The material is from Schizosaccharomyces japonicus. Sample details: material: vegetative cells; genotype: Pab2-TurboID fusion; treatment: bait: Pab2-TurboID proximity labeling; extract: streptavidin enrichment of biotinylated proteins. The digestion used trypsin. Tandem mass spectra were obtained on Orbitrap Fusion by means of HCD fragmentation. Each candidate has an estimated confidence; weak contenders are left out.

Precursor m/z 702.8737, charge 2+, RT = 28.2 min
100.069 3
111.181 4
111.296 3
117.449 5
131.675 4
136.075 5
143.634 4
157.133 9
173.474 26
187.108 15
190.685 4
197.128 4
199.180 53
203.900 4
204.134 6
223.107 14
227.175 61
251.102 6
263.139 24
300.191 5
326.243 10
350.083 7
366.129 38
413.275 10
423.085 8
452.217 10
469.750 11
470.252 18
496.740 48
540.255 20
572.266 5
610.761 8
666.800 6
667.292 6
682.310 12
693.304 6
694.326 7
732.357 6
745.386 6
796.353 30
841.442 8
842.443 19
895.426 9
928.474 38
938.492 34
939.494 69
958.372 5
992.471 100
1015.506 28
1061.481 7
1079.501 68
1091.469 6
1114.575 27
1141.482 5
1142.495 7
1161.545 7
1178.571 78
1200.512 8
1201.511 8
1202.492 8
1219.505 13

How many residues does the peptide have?
Number of residues: 13.

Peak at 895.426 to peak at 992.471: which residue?
Difference 97.045, in line with proline (P) (residue mass 97.053).

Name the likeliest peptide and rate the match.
{"IIVSPVNTESAM[+15.9949]K": "confident, 99%"}

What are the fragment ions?
int(VS) at 187.108, int(PV) at 197.128, a2 at 199.180, b2 at 227.175, int(IVS) at 300.191, b3 at 326.243, b4 at 413.275, y4 at 452.217, y9^2 at 496.740, y10^2 at 540.255, y6 at 682.310, y7-CH4SO at 732.357, y7 at 796.353, y8 at 895.426, y9-CH4SO at 928.474, y9 at 992.471, y10-CH4SO at 1015.506, y10 at 1079.501, y11-CH4SO at 1114.575, y11-NH3 at 1161.545, y11 at 1178.571

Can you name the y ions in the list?
y4, y6, y7, y8, y9, y10 and y11.

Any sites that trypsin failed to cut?
Missed sites: 0.